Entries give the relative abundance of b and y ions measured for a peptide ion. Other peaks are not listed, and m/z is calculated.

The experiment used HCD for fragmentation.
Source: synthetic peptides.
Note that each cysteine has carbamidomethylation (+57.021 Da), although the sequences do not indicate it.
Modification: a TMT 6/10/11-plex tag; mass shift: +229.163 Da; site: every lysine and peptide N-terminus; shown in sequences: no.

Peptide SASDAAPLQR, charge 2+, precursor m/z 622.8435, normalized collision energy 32
175.119	32	y1
303.178	3	y2
317.202	11	b1
388.239	9	b2
475.271	5	b3
513.314	13	y4
584.352	7	y5
590.298	87	b4
655.389	100	y6
661.335	33	b5
732.373	95	b6
770.416	7	y7
829.425	5	b7
857.448	14	y8
928.485	18	y9
942.509	21	b8
1070.568	17	b9

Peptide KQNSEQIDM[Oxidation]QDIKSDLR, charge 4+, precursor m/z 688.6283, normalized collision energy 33
175.119	9	y1
288.203	100	y2
294.218	3	b1^2
415.268	6	b3^2
458.784	3	b4^2
480.806	18	y6^2
523.306	9	b5^2
587.335	15	b6^2
643.877	24	b7^2
675.866	9	y9^2
701.391	39	b8^2
822.103	24	b15^3

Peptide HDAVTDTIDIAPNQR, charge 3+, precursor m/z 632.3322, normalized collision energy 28
175.119	6	y1
241.632	4	b2^2
257.640	11	y4^2
277.150	11	b3^2
293.159	3	y5^2
326.684	8	b4^2
367.229	3	b1
377.208	10	b5^2
417.220	2	y3
434.722	37	b6^2
482.256	7	b2
485.246	53	b7^2
514.273	100	y4
541.788	3	b8^2
553.293	30	b3
585.310	75	y5
599.301	81	b9^2
652.362	43	b4
655.843	3	b10^2
698.394	37	y6
753.409	15	b5
813.421	87	y7
868.436	15	b6
926.505	15	y8
969.484	12	b7
1082.568	4	b8
1197.595	10	b9

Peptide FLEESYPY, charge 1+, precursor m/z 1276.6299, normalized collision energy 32
279.134	12	y2
377.239	27	b1
442.197	2	y3
490.323	20	b2
619.365	28	b3
748.408	44	b4
835.440	100	b5
998.503	23	b6

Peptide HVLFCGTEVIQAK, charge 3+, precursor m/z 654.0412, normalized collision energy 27
288.189	7	y3^2
290.194	1	b3^2
344.731	8	y4^2
363.729	2	b4^2
367.229	2	b1
376.276	34	y1
443.744	8	b5^2
447.313	57	y2
466.298	5	b2
472.255	6	b6^2
522.779	12	b7^2
575.371	65	y3
579.382	8	b3
587.300	100	b8^2
636.834	45	b9^2
688.456	29	y4
693.376	5	b10^2
726.450	7	b4
757.405	2	b11^2
787.524	6	y5
792.924	2	b12^2
886.481	3	b5
916.567	2	y6
943.502	2	b6
1044.550	1	b7
1173.592	5	b8
1272.661	4	b9
1385.745	1	b10

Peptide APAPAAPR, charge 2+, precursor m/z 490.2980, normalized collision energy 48
175.119	73	y1
256.153	10	y5^2
272.172	36	y2
301.207	75	b1
343.209	10	y3
398.260	12	b2
414.246	10	y4
469.297	100	b3
511.299	37	y5
582.336	13	y6
637.387	41	b5
679.389	54	y7
708.424	7	b6

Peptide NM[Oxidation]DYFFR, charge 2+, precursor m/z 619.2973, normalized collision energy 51
175.119	100	y1
322.187	18	y2
344.213	48	b1
469.256	8	y3
491.249	2	b2
606.275	8	b3
632.319	30	y4
747.346	5	y5

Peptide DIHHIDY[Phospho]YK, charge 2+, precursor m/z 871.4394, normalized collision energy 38
345.197	100	b1
376.276	42	y1
458.281	58	b2
480.759	4	b6^2
539.339	15	y2
574.273	18	y6^2
595.340	74	b3
642.802	6	y7^2
699.344	7	y8^2
732.399	50	b4
782.369	42	y3
845.483	17	b5
897.396	38	y4
960.510	23	b6
1010.480	34	y5
1147.539	27	y6

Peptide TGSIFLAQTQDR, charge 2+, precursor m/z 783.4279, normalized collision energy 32
175.119	100	y1
290.146	6	y2
331.218	31	b1
388.239	12	b2
418.204	4	y3
475.271	32	b3
519.252	10	y4
588.355	45	b4
647.311	11	y5
718.348	26	y6
735.424	57	b5
831.432	18	y7
848.508	52	b6
919.545	42	b7
978.500	39	y8
1047.604	29	b8
1091.584	16	y9
1148.651	10	b9
1178.616	13	y10
1235.638	48	y11
1276.710	2	b10
1391.737	52	b11

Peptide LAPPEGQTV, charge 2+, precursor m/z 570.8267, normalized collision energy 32
118.086	4	y1
219.134	39	y2
343.254	13	b1
414.291	100	b2
511.344	18	b3
727.362	6	y7
737.440	60	b5
794.461	24	b6
922.520	26	b7

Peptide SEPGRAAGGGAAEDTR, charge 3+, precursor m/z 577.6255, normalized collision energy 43
175.119	12	y1
276.167	100	y2
317.202	5	b1
378.714	5	b5^2
391.194	3	y3
446.245	17	b2
520.236	1	y4
535.283	2	b10^2
570.802	6	b11^2
591.273	2	y5
600.319	2	b4
606.320	5	b12^2
643.316	5	y14^2
670.841	5	b13^2
719.332	2	y7
728.355	19	b14^2
776.353	1	y8
833.375	4	y9
904.412	2	y10
975.449	2	y11

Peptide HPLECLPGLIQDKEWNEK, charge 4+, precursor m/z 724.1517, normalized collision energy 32
289.187	4	b3^2
353.708	19	b4^2
367.229	19	b1
376.276	7	y1
433.723	66	b5^2
490.265	11	b6^2
505.318	4	y2
538.792	1	b7^2
567.302	10	b8^2
577.366	8	b3
619.361	9	y3
623.844	3	b9^2
639.028	49	y12^3
646.374	14	y6^2
676.723	1	y13^3
703.888	11	y7^2
706.409	12	b4
767.917	28	y8^2
805.441	4	y4
824.459	22	y9^2
866.439	16	b5
881.001	6	y10^2
909.512	16	y11^2
934.483	2	y5
958.038	100	y12^2
979.523	18	b6
1014.580	3	y13^2
1094.595	1	y14^2
1133.598	1	b8

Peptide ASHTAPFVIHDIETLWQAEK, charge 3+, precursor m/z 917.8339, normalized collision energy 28
301.207	3	b1
349.195	3	b5^2
376.276	28	y1
388.239	3	b2
471.256	18	b7^2
505.318	28	y2
520.790	40	b8^2
525.298	5	b3
576.355	54	y3
577.332	31	b9^2
626.346	5	b4
645.861	29	b10^2
697.383	28	b5
703.375	97	b11^2
704.414	60	y4
759.917	49	b12^2
799.922	28	y11^2
824.438	71	b13^2
856.464	6	y12^2
874.962	40	b14^2
890.493	100	y5
931.504	49	b15^2
941.504	8	b7
1003.577	20	y6
1024.544	23	b16^2
1028.059	8	y15^2
1040.573	15	b8
1063.578	3	y16^2
1088.573	26	b17^2
1104.625	29	y7
1124.092	9	b18^2
1153.657	29	b9
1188.613	11	b19^2
1233.668	28	y8
1290.716	3	b10
1346.752	15	y9
1461.779	17	y10
1598.838	8	y11

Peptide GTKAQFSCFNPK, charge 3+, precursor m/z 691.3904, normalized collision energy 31
237.168	4	y2^2
287.192	2	b1
373.252	6	b3^2
376.276	22	y1
388.239	3	b2
408.771	10	b4^2
472.800	41	b5^2
473.328	99	y2
546.334	35	b6^2
587.371	31	y3
589.850	30	b7^2
669.866	51	b8^2
734.440	23	y4
743.400	35	b9^2
800.421	100	b10^2
842.966	5	y10^2
848.948	2	b11^2
893.490	4	y11^2
894.471	18	y5
944.593	8	b5
981.503	21	y6
1091.661	5	b6
1128.571	12	y7
1178.693	4	b7
1256.630	5	y8
1327.667	5	y9
1338.724	3	b8
1599.835	5	b10